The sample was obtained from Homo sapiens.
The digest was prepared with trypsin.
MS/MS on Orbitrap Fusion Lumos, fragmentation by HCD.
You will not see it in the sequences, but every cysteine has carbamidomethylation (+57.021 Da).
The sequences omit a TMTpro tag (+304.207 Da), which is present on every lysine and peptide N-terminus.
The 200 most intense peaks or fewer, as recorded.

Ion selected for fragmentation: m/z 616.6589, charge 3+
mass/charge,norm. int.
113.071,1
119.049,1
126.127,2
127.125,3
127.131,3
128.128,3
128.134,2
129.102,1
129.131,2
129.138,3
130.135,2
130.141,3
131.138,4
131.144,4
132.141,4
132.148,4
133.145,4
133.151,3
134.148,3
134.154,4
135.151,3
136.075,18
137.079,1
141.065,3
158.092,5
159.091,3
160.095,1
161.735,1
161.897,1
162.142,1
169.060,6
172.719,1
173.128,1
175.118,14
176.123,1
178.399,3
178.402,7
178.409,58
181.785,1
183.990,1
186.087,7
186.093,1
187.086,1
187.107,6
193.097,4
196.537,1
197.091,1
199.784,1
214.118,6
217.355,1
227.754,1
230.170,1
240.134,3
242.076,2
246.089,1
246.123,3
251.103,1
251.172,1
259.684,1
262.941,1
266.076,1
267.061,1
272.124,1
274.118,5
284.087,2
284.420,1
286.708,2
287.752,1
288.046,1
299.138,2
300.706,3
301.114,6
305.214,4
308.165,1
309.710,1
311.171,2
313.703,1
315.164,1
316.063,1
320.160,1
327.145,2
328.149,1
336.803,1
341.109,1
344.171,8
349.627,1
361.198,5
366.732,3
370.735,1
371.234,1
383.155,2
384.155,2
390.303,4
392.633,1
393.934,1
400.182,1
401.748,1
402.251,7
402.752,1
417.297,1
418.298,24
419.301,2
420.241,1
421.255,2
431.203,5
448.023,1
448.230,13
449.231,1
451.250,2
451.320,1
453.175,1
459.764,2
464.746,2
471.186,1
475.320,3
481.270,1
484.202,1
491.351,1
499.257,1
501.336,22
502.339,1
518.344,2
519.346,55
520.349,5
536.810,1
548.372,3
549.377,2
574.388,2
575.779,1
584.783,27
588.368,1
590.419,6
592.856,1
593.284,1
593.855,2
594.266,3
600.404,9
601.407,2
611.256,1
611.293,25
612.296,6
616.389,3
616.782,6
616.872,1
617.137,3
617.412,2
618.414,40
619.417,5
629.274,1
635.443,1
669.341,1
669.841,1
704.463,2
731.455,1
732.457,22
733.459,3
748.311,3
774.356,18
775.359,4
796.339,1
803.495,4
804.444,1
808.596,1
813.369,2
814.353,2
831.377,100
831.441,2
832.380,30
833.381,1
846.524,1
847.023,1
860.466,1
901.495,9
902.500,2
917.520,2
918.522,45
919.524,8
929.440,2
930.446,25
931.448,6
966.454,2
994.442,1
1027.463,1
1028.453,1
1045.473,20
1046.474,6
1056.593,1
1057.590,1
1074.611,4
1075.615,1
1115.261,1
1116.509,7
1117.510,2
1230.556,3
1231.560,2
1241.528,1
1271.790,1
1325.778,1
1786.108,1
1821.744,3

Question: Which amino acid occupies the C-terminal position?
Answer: It is arginine (R).

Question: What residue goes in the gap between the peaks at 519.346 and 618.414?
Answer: The gap is 99.068, which matches valine (V), residue mass 99.068.

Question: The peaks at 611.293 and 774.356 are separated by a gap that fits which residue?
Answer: Gap: 163.063 | Match: tyrosine (Y) | Residue mass: 163.063

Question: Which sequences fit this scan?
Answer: LTVNADVGYYSWR, 99%

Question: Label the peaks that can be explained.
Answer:
mz,ion
126.127,tag reporter
127.125,tag reporter
127.131,tag reporter
128.128,tag reporter
128.134,tag reporter
129.131,tag reporter
129.138,tag reporter
130.135,tag reporter
130.141,tag reporter
131.138,tag reporter
131.144,tag reporter
132.141,tag reporter
132.148,tag reporter
133.145,tag reporter
133.151,tag reporter
134.148,tag reporter
134.154,tag reporter
135.151,tag reporter
136.075,imm Y
137.079,imm Y isotope
158.092,y1-NH3
159.091,imm W
160.095,imm W isotope
175.118,y1
176.123,y1 isotope
186.087,internal NA
214.118,internal VN
246.123,internal SW-CO
251.103,internal YS
272.124,internal DVG
274.118,internal SW
301.114,internal NAD
305.214,intact tag
315.164,internal TVN
320.160,internal VGY
344.171,y2-NH3
361.198,y2
384.155,internal GYY
390.303,a1
400.182,internal VNAD
418.298,b1
419.301,b1 isotope
431.203,y3-NH3
448.230,y3
449.231,y3 isotope
471.186,internal GYYS
491.351,a2
501.336,b2-H2O
502.339,b2-H2O isotope
519.346,b2
520.349,b2 isotope
590.419,a3
593.284,y4-H2O
594.266,y4-NH3
600.404,b3-H2O
601.407,b3-H2O isotope
611.293,y4
612.296,y4 isotope
618.414,b3
619.417,b3 isotope
704.463,a4
732.457,b4
733.459,b4 isotope
774.356,y5
775.359,y5 isotope
803.495,b5
813.369,y6-H2O
814.353,y6-NH3
831.377,y6
832.380,y6 isotope
833.381,y6 2nd isotope
901.495,b6-NH3
902.500,b6-NH3 isotope
918.522,b6
919.524,b6 isotope
930.446,y7
931.448,y7 isotope
1027.463,y8-H2O
1028.453,y8-NH3
1045.473,y8
1046.474,y8 isotope
1056.593,b8-H2O
1057.590,b8-NH3
1074.611,b8
1075.615,b8 isotope
1116.509,y9
1117.510,y9 isotope
1230.556,y10
1231.560,y10 isotope

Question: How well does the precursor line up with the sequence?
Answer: theoretical_mz=616.6586; error=+0.6 ppm.